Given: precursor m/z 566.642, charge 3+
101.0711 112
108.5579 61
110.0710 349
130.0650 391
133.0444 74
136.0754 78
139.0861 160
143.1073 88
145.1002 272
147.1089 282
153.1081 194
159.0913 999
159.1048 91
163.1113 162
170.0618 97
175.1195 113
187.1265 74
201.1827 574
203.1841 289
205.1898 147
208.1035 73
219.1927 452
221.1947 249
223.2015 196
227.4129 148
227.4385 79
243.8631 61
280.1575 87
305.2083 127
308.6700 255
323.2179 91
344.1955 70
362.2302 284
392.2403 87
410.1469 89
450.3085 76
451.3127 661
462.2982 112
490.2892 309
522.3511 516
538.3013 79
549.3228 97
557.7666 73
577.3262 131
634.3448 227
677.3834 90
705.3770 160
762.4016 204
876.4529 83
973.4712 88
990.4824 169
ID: [+304.2054]-GQSGAGNNWAK[+304.2054], secure
Modifications: an iTRAQ 8-plex tag on the N-terminus and an iTRAQ 8-plex tag on K11 | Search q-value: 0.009 | Neutral mass: 1696.904 Da | Peptide ends: one end was not made by the enzyme | Order not shown by the fragments: none
Fragment annotation:
101.0711 112 imm Q
108.5579 61 ?
110.0710 349 ?
130.0650 391 ?
133.0444 74 ?
136.0754 78 ?
139.0861 160 ?
143.1073 88 ?
145.1002 272 ?
147.1089 282 ?
153.1081 194 ?
159.0913 999 imm W
159.1048 91 ?
163.1113 162 ?
170.0618 97 ?
175.1195 113 ?
187.1265 74 ?
201.1827 574 ?
203.1841 289 ?
205.1898 147 ?
208.1035 73 ?
219.1927 452 ?
221.1947 249 ?
223.2015 196 ?
227.4129 148 ?
227.4385 79 ?
243.8631 61 ?
280.1575 87 ?
305.2083 127 intact tag
308.6700 255 ?
323.2179 91 ?
344.1955 70 ?
362.2302 284 b(1)
392.2403 87 ?
410.1469 89 ?
450.3085 76 ?
451.3127 661 y(1)
462.2982 112 a(2)
490.2892 309 b(2)
522.3511 516 y(2)
538.3013 79 ?
549.3228 97 a(3)
557.7666 73 ?
577.3262 131 b(3)
634.3448 227 b(4)
677.3834 90 a(5)
705.3770 160 b(5)
762.4016 204 b(6)
876.4529 83 b(7)
973.4712 88 b(8)-NH3
990.4824 169 b(8)

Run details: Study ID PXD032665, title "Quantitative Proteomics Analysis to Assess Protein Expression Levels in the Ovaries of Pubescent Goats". In terms of species, the sample is from Capra hircus. Sample conditions: strain: Anhui white goat; material: ovary; itraq mix: prepubertal and pubertal ovaries. Digestion of the proteins employed trypsin. Instrument of acquisition: Q Exactive HF.